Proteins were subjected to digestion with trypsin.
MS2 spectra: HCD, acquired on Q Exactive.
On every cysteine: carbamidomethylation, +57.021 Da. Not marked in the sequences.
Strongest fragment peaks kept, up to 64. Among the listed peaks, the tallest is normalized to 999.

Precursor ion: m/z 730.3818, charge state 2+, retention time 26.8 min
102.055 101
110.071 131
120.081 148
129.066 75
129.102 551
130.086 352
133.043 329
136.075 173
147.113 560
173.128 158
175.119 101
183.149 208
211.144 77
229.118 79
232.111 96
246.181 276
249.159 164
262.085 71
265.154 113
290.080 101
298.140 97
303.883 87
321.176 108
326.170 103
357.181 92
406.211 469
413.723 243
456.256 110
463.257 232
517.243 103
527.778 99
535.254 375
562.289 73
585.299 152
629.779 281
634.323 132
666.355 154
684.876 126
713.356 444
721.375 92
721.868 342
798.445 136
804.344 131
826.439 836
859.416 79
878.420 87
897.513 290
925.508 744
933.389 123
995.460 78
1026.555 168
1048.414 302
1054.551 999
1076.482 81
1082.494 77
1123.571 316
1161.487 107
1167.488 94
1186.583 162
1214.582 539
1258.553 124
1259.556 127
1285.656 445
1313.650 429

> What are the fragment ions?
{"147.113": "y1", "246.181": "y2", "406.211": "y3", "535.254": "y4", "634.323": "y5", "456.256": "b4", "585.299": "b5", "713.356": "b6", "357.181": "b6++", "826.439": "b7", "413.723": "b7++", "925.508": "b8", "463.257": "b8++", "1054.551": "b9", "527.778": "b9++", "1214.582": "b10", "1313.650": "b11", "129.102": "y1-H2O", "130.086": "y1-NH3", "517.243": "y4-H2O", "1186.583": "y10-H2O", "798.445": "a7", "897.513": "a8", "1026.555": "a9", "1285.656": "a11", "721.375": "parent-H2O++", "721.868": "parent-NH3++", "229.118": "int(VE)", "262.085": "int(EC-CO)", "290.080": "int(EC)", "102.055": "immonium E", "133.043": "immonium C(cam)"}

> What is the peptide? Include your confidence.
* RVAEEQLVECVK: confident, 99%